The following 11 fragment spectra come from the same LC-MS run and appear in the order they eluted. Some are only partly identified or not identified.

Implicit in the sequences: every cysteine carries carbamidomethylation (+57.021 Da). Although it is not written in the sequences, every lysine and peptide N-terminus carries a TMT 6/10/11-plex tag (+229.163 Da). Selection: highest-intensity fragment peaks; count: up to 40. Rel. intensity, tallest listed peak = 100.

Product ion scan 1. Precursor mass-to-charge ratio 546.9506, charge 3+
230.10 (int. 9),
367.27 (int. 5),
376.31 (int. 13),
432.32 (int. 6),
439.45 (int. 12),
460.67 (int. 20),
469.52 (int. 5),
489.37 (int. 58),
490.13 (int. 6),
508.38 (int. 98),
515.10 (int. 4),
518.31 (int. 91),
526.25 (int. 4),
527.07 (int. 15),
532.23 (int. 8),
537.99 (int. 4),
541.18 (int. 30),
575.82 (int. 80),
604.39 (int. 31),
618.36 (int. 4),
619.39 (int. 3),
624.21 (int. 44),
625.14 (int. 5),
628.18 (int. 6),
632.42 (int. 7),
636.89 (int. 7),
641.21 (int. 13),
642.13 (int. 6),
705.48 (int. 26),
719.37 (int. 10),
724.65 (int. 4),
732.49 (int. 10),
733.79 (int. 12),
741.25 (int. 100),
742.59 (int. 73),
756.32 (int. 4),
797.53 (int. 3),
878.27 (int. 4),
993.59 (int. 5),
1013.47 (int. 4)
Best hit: HQEHHDDIK, carrying a sodium ion in place of a proton (+21.982 Da) at an undetermined site
Conf.: good, 90%
Organism: Mus musculus
Neutral mass: 1637.830 Da
Peaks accounted for: 741.25 y4 | 508.38 y6 2+ | 518.31 b6 2+ | 575.82 b7 2+ | 489.37 y2 | 624.21 b3 | 604.39 y3 | 541.18 prec-H2O 3+ | 376.31 y1 | 439.45 y5 2+ | 636.89 y8 2+ | 632.42 b8 2+ | 625.14 b3 13C | 367.27 b1

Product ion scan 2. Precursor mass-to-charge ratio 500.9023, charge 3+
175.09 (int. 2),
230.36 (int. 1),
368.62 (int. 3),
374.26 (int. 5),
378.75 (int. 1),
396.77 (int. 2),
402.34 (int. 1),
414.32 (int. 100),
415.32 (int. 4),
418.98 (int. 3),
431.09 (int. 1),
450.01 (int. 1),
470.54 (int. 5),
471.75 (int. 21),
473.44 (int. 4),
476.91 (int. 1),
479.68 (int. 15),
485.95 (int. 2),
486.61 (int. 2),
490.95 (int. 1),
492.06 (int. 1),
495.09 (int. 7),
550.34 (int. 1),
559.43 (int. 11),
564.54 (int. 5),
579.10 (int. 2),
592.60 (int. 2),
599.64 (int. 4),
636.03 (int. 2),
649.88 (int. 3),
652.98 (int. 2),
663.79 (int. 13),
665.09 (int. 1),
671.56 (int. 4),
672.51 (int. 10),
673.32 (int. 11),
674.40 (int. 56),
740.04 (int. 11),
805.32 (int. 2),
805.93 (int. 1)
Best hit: SLEDACAEAQR + a sodium ion in place of a proton (+21.982 Da) (site open)
Conf.: good, 90%
Organism: Mus musculus
Neutral mass: 1499.685 Da
Peaks accounted for: 414.32 y7 2+ | 674.40 b4 | 471.75 y8 2+ | 479.68 b7-H2O 2+ | 663.79 b10 2+ | 559.43 b3 | 495.09 prec-H2O 3+ | 564.54 b8 2+ | 374.26 y3 | 175.09 y1

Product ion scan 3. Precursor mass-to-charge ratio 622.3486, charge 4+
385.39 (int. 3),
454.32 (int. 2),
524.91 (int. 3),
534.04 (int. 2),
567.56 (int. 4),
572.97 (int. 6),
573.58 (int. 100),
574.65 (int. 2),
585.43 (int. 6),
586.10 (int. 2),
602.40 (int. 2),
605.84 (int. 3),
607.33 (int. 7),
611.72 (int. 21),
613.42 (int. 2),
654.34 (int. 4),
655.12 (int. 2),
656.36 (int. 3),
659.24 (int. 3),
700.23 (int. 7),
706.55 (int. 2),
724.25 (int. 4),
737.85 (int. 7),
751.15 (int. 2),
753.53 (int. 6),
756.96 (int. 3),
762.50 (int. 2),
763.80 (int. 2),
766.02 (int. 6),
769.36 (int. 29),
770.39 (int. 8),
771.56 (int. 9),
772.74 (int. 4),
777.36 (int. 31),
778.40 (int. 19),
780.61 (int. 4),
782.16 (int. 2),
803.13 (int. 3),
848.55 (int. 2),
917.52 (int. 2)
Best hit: not identified
Neutral mass: 2485.365 Da

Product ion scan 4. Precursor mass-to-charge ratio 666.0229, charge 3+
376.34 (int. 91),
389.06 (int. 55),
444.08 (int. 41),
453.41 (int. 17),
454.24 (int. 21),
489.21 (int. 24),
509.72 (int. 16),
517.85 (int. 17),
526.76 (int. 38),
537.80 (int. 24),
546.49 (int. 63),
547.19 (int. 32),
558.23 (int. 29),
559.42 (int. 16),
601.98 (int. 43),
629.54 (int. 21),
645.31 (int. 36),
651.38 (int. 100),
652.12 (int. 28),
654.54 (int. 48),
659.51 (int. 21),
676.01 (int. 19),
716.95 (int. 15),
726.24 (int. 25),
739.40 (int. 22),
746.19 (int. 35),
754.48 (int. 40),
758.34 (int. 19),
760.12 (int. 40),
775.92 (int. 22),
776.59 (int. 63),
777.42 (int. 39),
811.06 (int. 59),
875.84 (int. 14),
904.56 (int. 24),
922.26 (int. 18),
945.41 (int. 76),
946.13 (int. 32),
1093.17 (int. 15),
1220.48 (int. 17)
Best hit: AGAESDGQFQFT[-18.0106]GIK
Conf.: good, 90%
PTMs: dehydration on T12
Precursor error: +0.1 ppm
Backbone bonds with an ion: 10 of 14
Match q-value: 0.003
Organism: Mus musculus
Neutral mass: 1995.047 Da
Residues whose order the peaks leave open: A1-E4, G7-Q8
Peaks accounted for: 376.34 y1 | 945.41 b8 | 776.59 y5 | 546.49 y3 | 811.06 b14 2+ | 601.98 b10-H2O 2+ | 754.48 b13 2+ | 760.12 b6 | 777.42 y5 13C | 526.76 y7 2+ | 645.31 b5 | 547.19 b9 2+ | 558.23 b4 | 726.24 b12 2+ | 489.21 y2 | 537.80 b9-H2O 2+ | 904.56 y6 | 629.54 y4 | 758.34 y5-H2O | 1220.48 b10 | 716.95 b12-H2O 2+

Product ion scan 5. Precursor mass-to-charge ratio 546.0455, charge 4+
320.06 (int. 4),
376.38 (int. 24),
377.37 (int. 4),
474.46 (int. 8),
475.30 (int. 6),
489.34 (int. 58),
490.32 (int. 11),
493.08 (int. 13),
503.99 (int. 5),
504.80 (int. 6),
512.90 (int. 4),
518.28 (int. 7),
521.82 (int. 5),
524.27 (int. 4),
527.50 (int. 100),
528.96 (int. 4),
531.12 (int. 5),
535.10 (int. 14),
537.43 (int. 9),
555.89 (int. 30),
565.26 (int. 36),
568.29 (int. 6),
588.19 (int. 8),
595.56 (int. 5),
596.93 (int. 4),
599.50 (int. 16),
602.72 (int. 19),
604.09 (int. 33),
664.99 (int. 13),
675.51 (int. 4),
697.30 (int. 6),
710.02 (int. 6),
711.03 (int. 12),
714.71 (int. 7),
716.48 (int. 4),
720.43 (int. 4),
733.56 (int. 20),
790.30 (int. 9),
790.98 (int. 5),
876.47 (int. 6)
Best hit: TITSEDVAEMHNILK with a sodium ion in place of a proton (+21.982 Da) (unlocalised)
Conf.: good, 90%
Neutral mass: 2180.153 Da
Peaks accounted for: 527.50 b3-H2O | 489.34 y2 | 604.09 y8 2+ | 376.38 y1 | 733.56 b11 2+ | 602.72 y3 | 599.50 b9 2+ | 664.99 b10 2+ | 493.08 y6 2+ | 711.03 y10 2+ | 490.32 y2 13C | 790.30 b12 2+ | 568.29 y7 2+ | 876.47 b6 | 716.48 y4 | 377.37 y1 13C

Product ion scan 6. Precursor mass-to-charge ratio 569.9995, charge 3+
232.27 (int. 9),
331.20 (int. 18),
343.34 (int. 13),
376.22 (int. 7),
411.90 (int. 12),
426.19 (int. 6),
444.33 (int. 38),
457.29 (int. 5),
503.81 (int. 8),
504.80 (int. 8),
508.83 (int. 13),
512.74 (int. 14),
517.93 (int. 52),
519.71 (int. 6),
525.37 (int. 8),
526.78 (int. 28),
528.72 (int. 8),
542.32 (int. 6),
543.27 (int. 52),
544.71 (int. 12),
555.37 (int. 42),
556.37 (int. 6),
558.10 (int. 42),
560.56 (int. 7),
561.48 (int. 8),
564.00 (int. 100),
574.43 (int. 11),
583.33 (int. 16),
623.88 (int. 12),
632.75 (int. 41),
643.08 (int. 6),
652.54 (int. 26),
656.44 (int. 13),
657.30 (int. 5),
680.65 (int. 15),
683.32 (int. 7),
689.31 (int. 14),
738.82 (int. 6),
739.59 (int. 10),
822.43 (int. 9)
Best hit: IPPDSETT[-18.0106]LVLVGR
Conf.: tentative, 45%
Other candidates: IPPDSET[-18.0106]TLVLVGR [speculative, 30%]; IPPDS[-18.0106]ETTLVLVGR [speculative, 10%]; IPPDSE[-18.0106]TTLVLVGR [speculative, 5%]
Organism: Mus musculus
Neutral mass: 1706.977 Da
Peaks accounted for under the best match: 564.00 prec-H2O 3+ | 543.27 y5 | 517.93 b8-H2O 2+ | 632.75 b10 2+ | 444.33 y4 | 526.78 b8 2+ | 652.54 b4 | 331.20 y3 | 583.33 b9 2+ | 680.65 b11-H2O 2+ | 689.31 b11 2+ | 343.34 b1 | 656.44 y6 | 623.88 b10-H2O 2+ | 411.90 y8-H2O 2+ | 574.43 b9-H2O 2+ | 739.59 y7 or b5 | 232.27 y2 | 525.37 y5-H2O | 683.32 y13 2+ | 657.30 y6 13C

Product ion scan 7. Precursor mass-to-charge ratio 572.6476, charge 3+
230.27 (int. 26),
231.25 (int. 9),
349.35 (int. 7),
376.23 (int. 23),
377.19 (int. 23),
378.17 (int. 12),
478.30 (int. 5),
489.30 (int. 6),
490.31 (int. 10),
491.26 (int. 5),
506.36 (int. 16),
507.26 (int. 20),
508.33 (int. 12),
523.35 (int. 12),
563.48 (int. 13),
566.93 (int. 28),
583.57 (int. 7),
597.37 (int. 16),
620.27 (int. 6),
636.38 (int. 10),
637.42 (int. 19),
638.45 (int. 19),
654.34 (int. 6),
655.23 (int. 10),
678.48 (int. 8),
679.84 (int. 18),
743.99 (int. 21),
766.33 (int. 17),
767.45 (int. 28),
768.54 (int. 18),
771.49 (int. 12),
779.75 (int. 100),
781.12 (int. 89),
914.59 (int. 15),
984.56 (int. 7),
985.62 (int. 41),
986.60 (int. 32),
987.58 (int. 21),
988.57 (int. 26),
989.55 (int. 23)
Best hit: no confident match
Neutral mass: 1714.921 Da

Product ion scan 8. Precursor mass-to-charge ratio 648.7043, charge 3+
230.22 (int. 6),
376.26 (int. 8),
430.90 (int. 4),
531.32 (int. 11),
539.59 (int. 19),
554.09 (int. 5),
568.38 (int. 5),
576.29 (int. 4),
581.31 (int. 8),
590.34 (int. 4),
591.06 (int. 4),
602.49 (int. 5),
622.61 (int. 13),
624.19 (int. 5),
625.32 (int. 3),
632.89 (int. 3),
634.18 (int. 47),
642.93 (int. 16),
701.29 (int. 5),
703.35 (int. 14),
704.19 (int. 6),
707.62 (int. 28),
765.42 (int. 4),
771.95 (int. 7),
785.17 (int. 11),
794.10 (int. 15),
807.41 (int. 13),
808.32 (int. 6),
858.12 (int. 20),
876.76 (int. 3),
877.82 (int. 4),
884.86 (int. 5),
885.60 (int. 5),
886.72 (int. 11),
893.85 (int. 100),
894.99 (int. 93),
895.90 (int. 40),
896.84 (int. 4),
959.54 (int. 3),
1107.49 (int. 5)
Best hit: unidentified
Neutral mass: 1943.091 Da

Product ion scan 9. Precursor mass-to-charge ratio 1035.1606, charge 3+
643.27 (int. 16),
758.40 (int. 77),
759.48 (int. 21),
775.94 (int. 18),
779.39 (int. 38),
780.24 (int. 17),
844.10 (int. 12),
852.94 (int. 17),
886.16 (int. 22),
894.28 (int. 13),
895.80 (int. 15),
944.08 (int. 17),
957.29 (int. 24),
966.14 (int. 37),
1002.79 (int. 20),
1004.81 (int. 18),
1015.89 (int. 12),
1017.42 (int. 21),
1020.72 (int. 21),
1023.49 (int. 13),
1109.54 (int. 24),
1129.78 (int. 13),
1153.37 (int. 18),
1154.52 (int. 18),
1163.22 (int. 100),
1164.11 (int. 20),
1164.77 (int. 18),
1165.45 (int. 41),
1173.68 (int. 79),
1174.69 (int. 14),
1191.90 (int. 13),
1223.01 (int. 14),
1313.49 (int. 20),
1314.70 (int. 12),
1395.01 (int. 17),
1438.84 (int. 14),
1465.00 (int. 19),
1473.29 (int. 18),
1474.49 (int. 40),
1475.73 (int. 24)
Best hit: SVNLDQWTPEQIQCMQDMGNTK, carrying a sodium ion in place of a proton (+21.982 Da) at an undetermined site
Conf.: tentative, 40%
Other candidates: something else [tentative, 60%]
Neutral mass: 3102.460 Da
Peaks accounted for: 1163.22 b17 2+ | 1173.68 y17 2+ or b8 | 758.40 b5 | 779.39 y5 | 966.14 y14 2+ | 1109.54 y16 2+ | 759.48 b5 13C | 1313.49 y9 | 1153.37 y8 | 780.24 y5 13C | 643.27 b4 | 895.80 b13 2+ | 894.28 y6

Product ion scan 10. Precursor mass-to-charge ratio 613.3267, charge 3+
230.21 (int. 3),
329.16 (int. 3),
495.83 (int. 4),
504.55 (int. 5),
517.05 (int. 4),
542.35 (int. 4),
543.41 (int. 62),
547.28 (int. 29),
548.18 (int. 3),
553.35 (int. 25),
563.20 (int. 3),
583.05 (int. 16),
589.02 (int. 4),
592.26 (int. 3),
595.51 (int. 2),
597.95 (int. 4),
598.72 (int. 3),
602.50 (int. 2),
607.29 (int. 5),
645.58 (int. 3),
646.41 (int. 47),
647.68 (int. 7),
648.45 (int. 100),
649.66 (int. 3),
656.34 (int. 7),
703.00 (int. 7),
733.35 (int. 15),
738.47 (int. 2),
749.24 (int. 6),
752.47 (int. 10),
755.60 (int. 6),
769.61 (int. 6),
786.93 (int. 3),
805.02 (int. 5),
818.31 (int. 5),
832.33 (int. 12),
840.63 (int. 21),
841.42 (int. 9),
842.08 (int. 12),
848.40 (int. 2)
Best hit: VVDLLAQDADIVCR and a sodium ion in place of a proton (+21.982 Da), position not fixed by the fragments
Conf.: good, 90%
Neutral mass: 1836.958 Da
Peaks accounted for: 648.45 y11 2+ | 543.41 b3 | 646.41 b10 2+ | 547.28 y4 | 553.35 b8 2+ | 840.63 b6 | 583.05 y10-H2O 2+ | 733.35 y6 | 832.33 b13 2+ | 752.47 b12 2+ | 656.34 b4 | 703.00 b11 2+ | 755.60 y13 2+ | 769.61 b5 | 589.02 b9 2+ | 329.16 b1 | 548.18 y4 13C

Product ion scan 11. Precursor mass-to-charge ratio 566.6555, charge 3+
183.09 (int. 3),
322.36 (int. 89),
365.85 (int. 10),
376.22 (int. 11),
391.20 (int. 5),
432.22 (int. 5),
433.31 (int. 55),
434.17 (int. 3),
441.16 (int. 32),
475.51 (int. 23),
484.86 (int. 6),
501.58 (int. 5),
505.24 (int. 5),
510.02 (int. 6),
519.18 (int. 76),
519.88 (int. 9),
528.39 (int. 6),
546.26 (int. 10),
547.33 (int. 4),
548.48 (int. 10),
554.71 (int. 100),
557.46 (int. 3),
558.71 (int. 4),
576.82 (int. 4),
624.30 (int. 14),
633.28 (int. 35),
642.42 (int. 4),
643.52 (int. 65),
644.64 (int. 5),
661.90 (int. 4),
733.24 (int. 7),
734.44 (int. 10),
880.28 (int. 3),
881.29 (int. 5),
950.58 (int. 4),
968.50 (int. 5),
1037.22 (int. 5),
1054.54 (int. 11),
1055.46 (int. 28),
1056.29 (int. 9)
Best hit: DFQ[+0.9840]LFSSPLGK
Conf.: good, 90%
PTMs: deamidation on Q3
Precursor error: +0.3 ppm
Backbone bonds with an ion: 7 of 10
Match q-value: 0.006
Organism: Mus musculus
Neutral mass: 1696.945 Da
Residues whose order the peaks leave open: D1-L4
Peaks accounted for: 322.36 y4 2+ | 519.18 b7-H2O 2+ | 643.52 y4 | 433.31 y2 | 633.28 b9 2+ | 441.16 b5 2+ | 1055.46 b7 | 624.30 b9-H2O 2+ | 376.22 y1 | 365.85 y5 2+ | 734.44 b4 | 546.26 y3 | 1056.29 b7 13C | 484.86 b6 2+ | 968.50 b6 | 881.29 b5 | 432.22 b5-H2O 2+ | 644.64 y4 13C | 547.33 y3 13C | 661.90 b10 2+ | 576.82 b8 2+ | 434.17 y2 13C

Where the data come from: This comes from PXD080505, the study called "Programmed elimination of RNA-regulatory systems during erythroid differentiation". Organisms in this study: Homo sapiens and Mus musculus. Sorted reticulocytes lysed in urea, reduced/alkylated, chloroform-methanol precipitated, Trypsin/LysC digested, TMT labeled, pooled, basic pH reversed-phase fractionated (12 fractions), nanoLC on Accucore C18, Orbitrap Lumos/Ascend with FAIMS in SPS-MS3 mode. The sample: material: sorted blood reticulocytes; method: TMT multiplexed, SPS-MS3 with FAIMS; fraction: BPRP fraction 05. The protease here was trypsin. The method of fragmentation was CID. The fragment scans are low resolution (about ±0.5 m/z).